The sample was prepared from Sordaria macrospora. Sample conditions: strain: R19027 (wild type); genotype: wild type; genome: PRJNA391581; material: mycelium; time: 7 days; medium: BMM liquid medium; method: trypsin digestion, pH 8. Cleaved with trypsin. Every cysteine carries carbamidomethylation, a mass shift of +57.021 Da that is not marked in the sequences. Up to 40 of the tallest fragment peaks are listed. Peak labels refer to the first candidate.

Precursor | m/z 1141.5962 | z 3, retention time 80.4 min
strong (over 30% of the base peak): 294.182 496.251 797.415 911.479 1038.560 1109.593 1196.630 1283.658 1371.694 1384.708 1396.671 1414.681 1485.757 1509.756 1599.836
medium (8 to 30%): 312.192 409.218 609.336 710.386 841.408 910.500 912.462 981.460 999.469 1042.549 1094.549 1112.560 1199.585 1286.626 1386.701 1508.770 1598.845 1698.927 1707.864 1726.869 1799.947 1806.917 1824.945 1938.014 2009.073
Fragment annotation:
ion	m/z
y(3) +FSR	409.218
y(4) +S	496.251
y(5) +L	609.336
y(6) +T	710.386
y(7) +S	797.415
y(8) +I	910.500
y(9) +Q	1038.560
y(10) +A	1109.593
y(11) +S	1196.630
y(12) +S	1283.658
y(13) +T	1384.708
y(14) +T	1485.757
y(15) +L	1598.845
y(19)	2009.073
b(8)	841.408
b(10) +GT	999.469
b(11) +L	1112.560
b(12) +S	1199.585
b(13) +S	1286.626
b(14) +Q	1414.681
b(18)	1824.945
b(19) +L	1938.014
b(10)-H2O	981.460
b(11)-H2O	1094.549
b(14)-H2O	1396.671
b(17)-H2O	1707.864
b(18)-H2O	1806.917
int(PIT-H2O)	294.182
int(PIT)	312.192
y(15) iso1	1599.836
Best hit: IHTLSSSDGTLSSQPITVLTTSSAQISTLSFSR 0.99
Calculated mass: 3421.7577 Da
Error: +2.7 ppm
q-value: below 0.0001
Protein match: Anaphase-promoting complex subunit 4-like WD40 domain-containing protein (SMACR_06119, A0A8S8ZWC2)
Order not shown by the fragments: I1-D8, G9-T10, P15-V18, F31-R33